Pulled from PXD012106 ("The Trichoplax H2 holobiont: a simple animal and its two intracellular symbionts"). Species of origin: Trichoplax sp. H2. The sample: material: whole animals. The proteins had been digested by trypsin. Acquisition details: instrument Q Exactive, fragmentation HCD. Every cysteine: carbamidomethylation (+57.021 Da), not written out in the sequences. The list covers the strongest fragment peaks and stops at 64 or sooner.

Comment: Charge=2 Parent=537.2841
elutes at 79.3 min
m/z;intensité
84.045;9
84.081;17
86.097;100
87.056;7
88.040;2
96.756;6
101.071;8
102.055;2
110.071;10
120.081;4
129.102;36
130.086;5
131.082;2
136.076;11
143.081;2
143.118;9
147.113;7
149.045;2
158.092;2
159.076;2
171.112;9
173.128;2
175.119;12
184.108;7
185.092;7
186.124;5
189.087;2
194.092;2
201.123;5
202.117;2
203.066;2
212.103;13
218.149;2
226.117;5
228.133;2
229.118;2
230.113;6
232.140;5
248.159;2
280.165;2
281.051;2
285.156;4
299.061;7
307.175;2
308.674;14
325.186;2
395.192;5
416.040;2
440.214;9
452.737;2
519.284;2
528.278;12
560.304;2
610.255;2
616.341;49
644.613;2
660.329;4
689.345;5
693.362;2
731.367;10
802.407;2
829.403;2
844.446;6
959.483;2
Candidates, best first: {"QTLDPSASVR": "confident, 99%"}
Modified residues: none
Molecular formula: C44H76N14O17
Calculated mass: 1072.5513 Da
Error: +2.2 ppm
Explained intensity: 57%
Bond coverage: 5 of 9
Stretches of unproven order: Q1-T2, S6-V9
Matched peaks: 84.045: immonium Q-NH3, 86.097: immonium L/I, 88.040: immonium D, 101.071: a1, 131.082: internal SA-CO, 158.092: y1-NH3, 159.076: internal SA, 175.119: y1, 185.092: internal PS, 201.123: internal LD-CO, 202.117: a2, 212.103: b2-H2O, 229.118: internal LD, 230.113: b2, 308.674: y6 2+, 325.186: b3-H2O, 440.214: b4-H2O, 519.284: y5, 528.278: prec-H2O 2+, 616.341: y6, 731.367: y7, 844.446: y8